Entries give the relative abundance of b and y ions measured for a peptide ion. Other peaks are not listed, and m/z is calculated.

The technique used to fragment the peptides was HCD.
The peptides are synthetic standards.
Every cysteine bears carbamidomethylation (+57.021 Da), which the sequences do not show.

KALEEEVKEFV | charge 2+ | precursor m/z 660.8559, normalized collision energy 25
118.086 5 y1
200.139 9 b2
265.155 42 y2
313.223 8 b3
394.197 7 y3
442.266 9 b4
464.261 2 b8^2
522.292 16 y4
528.782 39 b9^2
561.290 1 y9^2
571.309 8 b5
602.316 100 b10^2
621.361 9 y5
700.351 13 b6
750.403 5 y6
799.420 34 b7
879.446 9 y7
927.515 18 b8
1008.488 7 y8
1056.557 21 b9
1121.573 9 y9
1192.610 10 y10
1203.626 1 b10

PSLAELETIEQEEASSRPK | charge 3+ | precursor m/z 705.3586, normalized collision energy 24
147.113 3 y1
185.092 49 b2
244.166 13 y2
298.176 29 b3
323.188 2 y6^2
369.213 24 b4
387.709 5 y7^2
400.267 2 y3
452.230 6 y8^2
487.299 6 y4
498.256 21 b5
516.259 12 y9^2
574.331 15 y5
580.781 8 y10^2
611.340 14 b6
637.323 6 y11^2
645.368 20 y6
687.847 19 y12^2
740.383 13 b7
752.368 31 y13^2
774.410 20 y7
808.910 44 y14^2
841.430 11 b8
873.431 62 y15^2
903.453 15 y8
908.950 100 y16^2
935.955 8 b17^2
954.514 3 b9
965.492 85 y17^2
1009.008 87 y18^2
1031.512 8 y9
1083.557 5 b10
1160.554 6 y10
1374.686 2 y12

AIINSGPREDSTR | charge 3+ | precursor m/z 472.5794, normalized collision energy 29
175.119 1 y1
185.128 8 b2
276.167 1 y2
298.213 1 b3
363.199 3 y3
430.715 1 y7^2
459.225 2 y8^2
478.226 1 y4
499.287 1 b5
502.741 7 y9^2
559.763 31 y10^2
616.305 100 y11^2
672.847 3 y12^2

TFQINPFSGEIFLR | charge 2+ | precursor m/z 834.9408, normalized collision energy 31
175.119 26 y1
249.123 19 b2
288.203 6 y2
377.182 51 b3
435.271 10 y3
490.266 11 b4
533.290 7 y9^2
548.355 6 y4
604.309 9 b5
734.420 16 y6
821.452 14 y7
968.520 10 y8
1065.573 100 y9
1179.616 62 y10
1292.700 24 y11
1420.758 7 y12